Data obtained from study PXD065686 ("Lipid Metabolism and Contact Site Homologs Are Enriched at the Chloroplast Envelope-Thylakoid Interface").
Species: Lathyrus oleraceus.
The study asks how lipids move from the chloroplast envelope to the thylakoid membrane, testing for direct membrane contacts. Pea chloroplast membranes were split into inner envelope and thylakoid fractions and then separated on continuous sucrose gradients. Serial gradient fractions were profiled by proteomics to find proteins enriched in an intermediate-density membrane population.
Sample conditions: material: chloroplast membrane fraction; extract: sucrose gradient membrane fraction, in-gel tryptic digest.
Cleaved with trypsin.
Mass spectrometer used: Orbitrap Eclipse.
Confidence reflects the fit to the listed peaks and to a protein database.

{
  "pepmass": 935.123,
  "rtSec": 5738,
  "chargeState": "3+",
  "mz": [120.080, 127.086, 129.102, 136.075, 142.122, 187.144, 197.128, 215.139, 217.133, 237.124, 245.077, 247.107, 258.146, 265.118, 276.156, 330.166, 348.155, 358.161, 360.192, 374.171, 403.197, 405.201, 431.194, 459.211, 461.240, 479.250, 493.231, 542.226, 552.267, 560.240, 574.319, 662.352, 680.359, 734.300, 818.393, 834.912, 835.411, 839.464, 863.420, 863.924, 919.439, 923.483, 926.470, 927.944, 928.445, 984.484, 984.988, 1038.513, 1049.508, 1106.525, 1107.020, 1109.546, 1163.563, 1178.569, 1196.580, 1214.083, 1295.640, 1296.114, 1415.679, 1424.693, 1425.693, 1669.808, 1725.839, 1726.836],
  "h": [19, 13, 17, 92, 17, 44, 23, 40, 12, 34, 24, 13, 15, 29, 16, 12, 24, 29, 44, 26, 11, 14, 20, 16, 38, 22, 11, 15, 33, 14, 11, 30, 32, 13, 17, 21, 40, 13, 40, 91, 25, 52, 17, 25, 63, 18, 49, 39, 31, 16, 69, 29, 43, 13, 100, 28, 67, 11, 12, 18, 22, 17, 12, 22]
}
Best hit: LTYTLDEIEGPFEVSADGSVKFEEK - almost certain
Formula: C126H191N27O45
Intensity explained: 69%
Bond coverage: 17 of 24
Precursor neutral mass: 2802.347 Da
Labelled peaks: {"120.080": "imm F", "129.102": "y1-H2O", "136.075": "imm Y", "187.144": "a2", "197.128": "b2-H2O", "215.139": "b2", "237.124": "int(TY-CO)", "245.077": "int(DE)", "247.107": "int(TY-H2O)", "258.146": "y2-H2O", "265.118": "int(TY)", "276.156": "y2", "330.166": "int(TLD)", "358.161": "int(LDE)", "360.192": "b3-H2O", "374.171": "int(PFE)", "405.201": "y3", "431.194": "int(EGPF)", "459.211": "int(TLDE)", "461.240": "b4-H2O", "479.250": "b4", "493.231": "int(YTLD)", "552.267": "y4", "574.319": "b5-H2O", "662.352": "y5-H2O", "680.359": "y5", "818.393": "b7-H2O", "834.912": "y15++", "835.411": "y15++ M+1", "863.420": "y16++", "919.439": "y17-NH3++", "923.483": "y8", "927.944": "y17++", "984.484": "y18++", "1038.513": "y9", "1106.525": "y20++", "1109.546": "y10", "1178.569": "y11-H2O", "1196.580": "y11", "1295.640": "y12", "1424.693": "y13", "1425.693": "y13 M+1", "1725.839": "y16", "1726.836": "y16 M+1"}